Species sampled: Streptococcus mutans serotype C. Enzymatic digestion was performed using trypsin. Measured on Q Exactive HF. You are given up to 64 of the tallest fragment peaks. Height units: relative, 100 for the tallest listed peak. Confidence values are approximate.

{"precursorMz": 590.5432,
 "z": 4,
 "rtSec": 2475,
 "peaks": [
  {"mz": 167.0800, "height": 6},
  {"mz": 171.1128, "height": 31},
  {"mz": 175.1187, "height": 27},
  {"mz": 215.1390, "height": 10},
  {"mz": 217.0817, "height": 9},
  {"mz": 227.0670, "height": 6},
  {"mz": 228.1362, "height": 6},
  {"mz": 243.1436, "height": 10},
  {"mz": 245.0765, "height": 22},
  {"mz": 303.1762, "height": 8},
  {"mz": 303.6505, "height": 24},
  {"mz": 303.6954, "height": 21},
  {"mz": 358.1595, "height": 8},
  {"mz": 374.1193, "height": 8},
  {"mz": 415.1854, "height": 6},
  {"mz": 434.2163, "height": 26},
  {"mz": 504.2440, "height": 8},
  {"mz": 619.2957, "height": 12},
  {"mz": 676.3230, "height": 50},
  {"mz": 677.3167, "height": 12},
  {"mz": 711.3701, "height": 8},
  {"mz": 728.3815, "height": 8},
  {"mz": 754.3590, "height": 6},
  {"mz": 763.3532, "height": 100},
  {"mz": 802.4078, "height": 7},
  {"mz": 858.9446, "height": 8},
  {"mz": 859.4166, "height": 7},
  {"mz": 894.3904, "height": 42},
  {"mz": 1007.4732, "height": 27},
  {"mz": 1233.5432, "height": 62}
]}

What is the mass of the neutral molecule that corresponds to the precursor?
The value is 2358.144 Da, the product of (m/z − 1.00728) and 4.

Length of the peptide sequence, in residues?
The peptide is 21 residues long.

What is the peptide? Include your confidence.
VGLEDEINKKPNQMSGGQMQR
Confidence: secure
Alternative assignments: none in contention

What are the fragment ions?
171.11,int(GL)
175.12,y1
217.08,int(ED-CO)
227.07,int(ED-H2O)
228.14,int(IN)
243.14,int(NK)
245.08,int(ED)
303.18,y2
358.16,int(LED)
374.12,int(EDE)
434.22,y3
619.30,y5
676.32,y6
763.35,y7
858.94,y15^2
894.39,y8
1233.54,y11